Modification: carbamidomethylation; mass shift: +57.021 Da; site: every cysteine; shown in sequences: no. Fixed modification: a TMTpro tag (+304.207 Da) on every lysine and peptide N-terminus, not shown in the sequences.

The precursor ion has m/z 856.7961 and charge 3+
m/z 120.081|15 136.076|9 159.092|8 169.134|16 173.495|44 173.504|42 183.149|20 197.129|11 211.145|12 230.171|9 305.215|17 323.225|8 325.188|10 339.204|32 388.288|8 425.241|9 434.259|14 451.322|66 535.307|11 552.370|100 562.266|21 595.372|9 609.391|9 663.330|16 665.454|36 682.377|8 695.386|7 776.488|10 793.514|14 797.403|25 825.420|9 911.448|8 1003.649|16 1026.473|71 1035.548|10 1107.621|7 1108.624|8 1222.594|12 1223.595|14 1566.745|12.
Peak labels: {"451.322": "y1 +K", "552.370": "y2 +T", "665.454": "y3 +I", "793.514": "y4 +Q", "1003.649": "y6 +PL", "434.259": "b1 +E", "535.307": "b2 +T", "682.377": "b3 +F", "797.403": "b4 +D", "911.448": "b5 +N", "1026.473": "b6 +D", "1222.594": "b8 +PV", "776.488": "y4-NH3", "169.134": "int. PV-CO", "183.149": "int. PL-CO", "197.129": "int. PV", "211.145": "int. PL", "339.204": "int. PLQ", "425.241": "int. DPVL", "120.081": "imm. F", "305.215": "whole tag", "1223.595": "b8 isotope"}
Match: ETFDNDPVLDDPLQITK - high
Chemical formula: C102[13C]14H184N22[15N]4O38
Monoisotopic mass: 2567.3616 Da
Precursor error: +1.9 ppm
Explained intensity: 69%
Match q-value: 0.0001
Protein: TBC1 domain family member 8B (Tbc1d8b, A3KGB4)
Organism: Mus musculus

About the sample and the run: Sample origin: Mus musculus. Digestion protease: trypsin. Instrument: Orbitrap Fusion (fragmentation by HCD).